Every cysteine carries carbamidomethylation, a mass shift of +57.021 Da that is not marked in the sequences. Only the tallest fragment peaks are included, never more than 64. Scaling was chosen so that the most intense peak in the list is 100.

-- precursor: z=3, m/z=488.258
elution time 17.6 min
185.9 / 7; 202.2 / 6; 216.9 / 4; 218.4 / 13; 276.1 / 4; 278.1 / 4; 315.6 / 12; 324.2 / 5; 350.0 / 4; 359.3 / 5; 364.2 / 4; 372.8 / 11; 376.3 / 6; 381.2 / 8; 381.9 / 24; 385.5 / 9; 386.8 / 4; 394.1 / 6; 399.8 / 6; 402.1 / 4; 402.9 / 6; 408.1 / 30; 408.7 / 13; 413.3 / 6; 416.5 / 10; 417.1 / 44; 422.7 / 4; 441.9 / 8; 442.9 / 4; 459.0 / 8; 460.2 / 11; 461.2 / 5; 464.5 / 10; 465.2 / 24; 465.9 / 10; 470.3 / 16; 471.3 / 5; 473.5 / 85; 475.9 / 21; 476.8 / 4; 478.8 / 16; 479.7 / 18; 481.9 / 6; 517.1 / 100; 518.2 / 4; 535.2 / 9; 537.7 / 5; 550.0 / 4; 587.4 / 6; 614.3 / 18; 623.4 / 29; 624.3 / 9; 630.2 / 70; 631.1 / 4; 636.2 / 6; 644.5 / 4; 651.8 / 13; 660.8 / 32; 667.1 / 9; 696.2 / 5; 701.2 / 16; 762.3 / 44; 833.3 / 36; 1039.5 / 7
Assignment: AAM(+15.99)KNETALGLEAK
Conf.: 0.99
Modifications: oxidation on M3
Molecular formula: C61H107N17O22S
Calculated monoisotopic mass: 1461.7497 Da
Explained intensity: 64%
Bonds covered: 7 of 13
From protein: Adenylate kinase (adk, A0A2T5IP74)
Position in protein: 38-51
Taxon: Trichococcus patagoniensis
Measured neutral mass: 1461.752 Da
Residues whose order the peaks leave open: K4-T7, L11-E12, A13-K14
Matched peaks:
517.1  y5
473.5  b9 2+
630.2  y6
417.1  b8 2+
762.3  b7
833.3  b8
660.8  y12 2+
408.1  b8-H2O 2+
623.4  b12 2+
381.9  b7 2+
614.3  b12-H2O 2+
701.2  y7
651.8  y12-H2O 2+
315.6  y6 2+
372.8  b7-H2O 2+
460.2  y4
464.5  y13 3+ or b9-H2O 2+
587.4  y11 2+
518.2  y5 M+1
631.1  y6 M+1

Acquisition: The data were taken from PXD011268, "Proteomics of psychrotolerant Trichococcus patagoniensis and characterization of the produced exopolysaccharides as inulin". Source organism: Trichococcus patagoniensis. Cleavage enzyme: trypsin. MS2 spectra: CID, acquired on LTQ Orbitrap. Fragment tolerance: 0.5 m/z.